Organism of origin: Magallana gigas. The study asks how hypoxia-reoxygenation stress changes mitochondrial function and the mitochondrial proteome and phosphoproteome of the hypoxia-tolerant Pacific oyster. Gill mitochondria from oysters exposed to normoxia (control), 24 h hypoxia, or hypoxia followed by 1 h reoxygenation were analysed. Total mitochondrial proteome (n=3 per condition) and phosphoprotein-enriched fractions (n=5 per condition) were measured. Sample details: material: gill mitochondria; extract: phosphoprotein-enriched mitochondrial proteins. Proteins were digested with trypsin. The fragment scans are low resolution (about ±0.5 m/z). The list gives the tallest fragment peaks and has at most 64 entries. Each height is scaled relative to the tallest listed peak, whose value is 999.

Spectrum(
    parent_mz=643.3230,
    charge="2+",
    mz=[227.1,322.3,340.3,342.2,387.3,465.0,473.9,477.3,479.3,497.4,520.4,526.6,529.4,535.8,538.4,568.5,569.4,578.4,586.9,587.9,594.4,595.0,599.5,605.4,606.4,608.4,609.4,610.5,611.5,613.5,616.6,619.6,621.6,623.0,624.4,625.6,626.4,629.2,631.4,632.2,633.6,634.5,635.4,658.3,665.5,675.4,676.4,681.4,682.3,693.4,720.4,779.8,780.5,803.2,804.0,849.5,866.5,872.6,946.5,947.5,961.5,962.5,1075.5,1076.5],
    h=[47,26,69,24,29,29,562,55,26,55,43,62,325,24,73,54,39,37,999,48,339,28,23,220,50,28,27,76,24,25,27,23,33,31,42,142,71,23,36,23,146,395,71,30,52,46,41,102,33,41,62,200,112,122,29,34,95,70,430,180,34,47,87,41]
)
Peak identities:
477.3 y4
605.4 y5 +K
720.4 y6 +D
849.5 y7 +E
946.5 y8 +P
473.9 y8^2+
1075.5 y9 +E
586.9 y10^2+ +P
340.3 b3 +IPE
681.4 b6 +PED
529.4 y9-H2O^2+
322.3 b3-H2O
634.5 precursor-H2O^2+
606.4 y5 isotope
682.3 b6 isotope
947.5 y8 isotope
1076.5 y9 isotope
Best hit: IPEPEDKTNSR
How sure: 0.99
Alternatives: nothing close
Mods: none
Molecular formula: C53H88N16O21
Monoisotopic mass: 1284.6310 Da
Bond coverage: 7 of 10
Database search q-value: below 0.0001
Stretches of unproven order: T8-R11